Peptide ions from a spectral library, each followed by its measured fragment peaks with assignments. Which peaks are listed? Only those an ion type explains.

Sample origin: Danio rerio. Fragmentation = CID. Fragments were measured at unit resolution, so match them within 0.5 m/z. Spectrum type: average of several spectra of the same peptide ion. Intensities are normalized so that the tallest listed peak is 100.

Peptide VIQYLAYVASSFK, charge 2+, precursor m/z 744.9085
381.20 62 y3
468.40 100 y4
469.20 36 y4+i
539.40 16 y5
617.40 29 b5
638.40 26 y6
639.00 17 y11^2
736.00 37 prec-H2O^2
801.40 34 y7
802.60 21 y7+i
851.60 24 b7
872.60 24 y8
1021.60 83 b9
1022.60 54 b9+i
1108.60 31 b10
P(correct): 99%